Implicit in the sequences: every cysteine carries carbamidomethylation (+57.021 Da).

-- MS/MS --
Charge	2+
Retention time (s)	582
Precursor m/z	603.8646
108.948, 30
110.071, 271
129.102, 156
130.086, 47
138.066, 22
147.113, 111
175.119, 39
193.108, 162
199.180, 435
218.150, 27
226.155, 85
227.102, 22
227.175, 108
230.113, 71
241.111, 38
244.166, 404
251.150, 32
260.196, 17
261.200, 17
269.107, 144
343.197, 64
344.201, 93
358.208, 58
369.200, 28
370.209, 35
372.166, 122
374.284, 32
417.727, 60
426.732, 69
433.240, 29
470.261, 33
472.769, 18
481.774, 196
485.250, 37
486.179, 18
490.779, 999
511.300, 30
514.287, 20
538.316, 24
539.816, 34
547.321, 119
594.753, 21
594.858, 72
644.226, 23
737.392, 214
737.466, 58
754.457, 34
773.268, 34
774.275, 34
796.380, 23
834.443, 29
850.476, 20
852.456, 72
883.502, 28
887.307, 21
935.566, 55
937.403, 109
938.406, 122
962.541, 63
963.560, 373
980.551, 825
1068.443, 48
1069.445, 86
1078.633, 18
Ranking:
  LLPERKPEPK (prob. 0.99)
Chemical formula: C55H95N15O15; Monoisotopic mass: 1205.7132 Da; Precursor mass error: +1.2 ppm; Explained intensity: 67%; Cleavages seen: 7 of 9; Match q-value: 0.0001; Protein match: Titin (TTN, Q8WZ42); Species: Homo sapiens; Observed mass: 1205.715 Da
Marked peaks: y1 = 147.113; y2 = 244.166; y4 = 470.261; y6 = 754.457; y7 = 883.502; y8 = 980.551; y8^2+ = 490.779; y9^2+ = 547.321; b2 = 227.175; b6 = 737.466; b8 = 963.560; y1-H2O = 129.102; y1-NH3 = 130.086; y2-H2O = 226.155; y8-H2O = 962.541; y8-H2O^2+ = 481.774; y9-H2O^2+ = 538.316; a2 = 199.180; a8 = 935.566; parent-H2O^2+ = 594.858; int(PE) = 227.102; int(PERK) = 511.300; int(PERKPE) = 737.392

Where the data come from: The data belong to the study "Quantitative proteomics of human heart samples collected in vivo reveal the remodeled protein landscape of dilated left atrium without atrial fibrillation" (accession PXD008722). Species of origin: Homo sapiens. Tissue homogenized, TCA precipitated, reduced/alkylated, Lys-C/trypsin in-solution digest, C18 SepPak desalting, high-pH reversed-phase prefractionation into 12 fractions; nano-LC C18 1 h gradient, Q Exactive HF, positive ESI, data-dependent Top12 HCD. Sample details: material: right atrium biopsy; clinical group: mitral valve regurgitation; fraction: 8. Enzymatic digestion was performed using trypsin. The peptide ions were fragmented by HCD.